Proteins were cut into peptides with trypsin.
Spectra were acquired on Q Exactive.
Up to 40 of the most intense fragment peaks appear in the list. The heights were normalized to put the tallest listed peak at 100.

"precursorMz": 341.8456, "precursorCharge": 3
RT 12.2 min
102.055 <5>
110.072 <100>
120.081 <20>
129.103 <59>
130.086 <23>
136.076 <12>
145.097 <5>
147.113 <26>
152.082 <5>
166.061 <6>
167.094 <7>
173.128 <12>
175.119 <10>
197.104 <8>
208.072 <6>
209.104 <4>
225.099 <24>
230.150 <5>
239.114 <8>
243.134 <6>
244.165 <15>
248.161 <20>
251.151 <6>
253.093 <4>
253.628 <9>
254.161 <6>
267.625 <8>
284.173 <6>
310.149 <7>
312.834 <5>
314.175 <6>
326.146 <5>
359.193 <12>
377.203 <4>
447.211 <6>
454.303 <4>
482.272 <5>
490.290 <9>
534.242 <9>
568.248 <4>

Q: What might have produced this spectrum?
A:
1. SHTAHLETK | confident, 99%

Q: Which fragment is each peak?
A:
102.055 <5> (immonium E)
110.072 <100> (immonium H)
120.081 <20> (?)
129.103 <59> (y1-18)
130.086 <23> (y1-17)
136.076 <12> (?)
145.097 <5> (?)
147.113 <26> (y1)
152.082 <5> (?)
166.061 <6> (?)
167.094 <7> (?)
173.128 <12> (?)
175.119 <10> (?)
197.104 <8> (a2)
208.072 <6> (?)
209.104 <4> (int. AH)
225.099 <24> (b2)
230.150 <5> (y2-18)
239.114 <8> (int. HT)
243.134 <6> (int. LE)
244.165 <15> (?)
248.161 <20> (y2)
251.151 <6> (int. HL)
253.093 <4> (?)
253.628 <9> (?)
254.161 <6> (?)
267.625 <8> (b5^2)
284.173 <6> (?)
310.149 <7> (?)
312.834 <5> (y8^3)
314.175 <6> (y5^2)
326.146 <5> (b3)
359.193 <12> (y3-18)
377.203 <4> (y3)
447.211 <6> (int. HTAH)
454.303 <4> (?)
482.272 <5> (?)
490.290 <9> (y4)
534.242 <9> (b5)
568.248 <4> (?)